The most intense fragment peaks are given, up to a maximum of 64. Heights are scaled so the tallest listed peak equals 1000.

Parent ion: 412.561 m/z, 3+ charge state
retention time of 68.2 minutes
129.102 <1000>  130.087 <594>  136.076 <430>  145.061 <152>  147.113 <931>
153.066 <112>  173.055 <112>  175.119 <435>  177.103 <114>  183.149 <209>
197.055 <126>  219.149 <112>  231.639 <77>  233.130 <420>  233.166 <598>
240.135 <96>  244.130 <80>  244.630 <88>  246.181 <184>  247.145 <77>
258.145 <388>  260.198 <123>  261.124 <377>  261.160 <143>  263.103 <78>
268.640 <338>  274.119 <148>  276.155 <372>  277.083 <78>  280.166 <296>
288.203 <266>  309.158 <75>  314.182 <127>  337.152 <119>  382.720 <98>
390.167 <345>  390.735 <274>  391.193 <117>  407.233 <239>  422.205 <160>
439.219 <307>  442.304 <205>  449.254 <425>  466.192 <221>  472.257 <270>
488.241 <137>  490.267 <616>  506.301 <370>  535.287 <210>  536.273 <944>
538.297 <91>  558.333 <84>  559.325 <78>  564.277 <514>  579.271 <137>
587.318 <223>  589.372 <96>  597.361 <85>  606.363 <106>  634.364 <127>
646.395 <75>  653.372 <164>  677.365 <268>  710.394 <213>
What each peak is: 147.113 [y1 +K], 276.155 [y2 +E], 439.219 [y3 +Y], 536.273 [y4 +P], 268.640 [y4++], 263.103 [b2 +FD], 490.267 [b4 +KV], 587.318 [b5 +P], 129.102 [y1-H2O], 130.087 [y1-NH3], 258.145 [y2-H2O], 472.257 [b4-H2O], 559.325 [a5], 390.167 [int PYE], 136.076 [imm(Y)]
Proposed peptide: FDKVPLPYEK
Assignment confidence: 0.99
Alternative assignments: n/a
Calculated monoisotopic mass: 1234.6598 Da | Cleavages seen: 7 of 9 | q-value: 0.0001 | Protein match: Aconitate hydratase, mitochondrial (A0A8R1WL36) | Residues: 44-53 | Measured neutral mass: 1234.661 Da | Stretches of unproven order: F1-D2, K3-V4

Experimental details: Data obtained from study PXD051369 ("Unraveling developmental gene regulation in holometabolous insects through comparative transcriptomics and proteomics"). The material is from Bombyx mori. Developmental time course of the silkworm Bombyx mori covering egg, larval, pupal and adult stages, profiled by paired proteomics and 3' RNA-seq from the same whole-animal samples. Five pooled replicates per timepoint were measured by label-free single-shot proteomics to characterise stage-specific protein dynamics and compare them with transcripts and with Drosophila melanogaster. Conditions of this sample: material: whole animal; time: egg, freshly laid (white); stage: egg. The enzyme used for digestion was trypsin. For these measurements the instrument was Orbitrap Exploris 480 and fragmentation was done by HCD.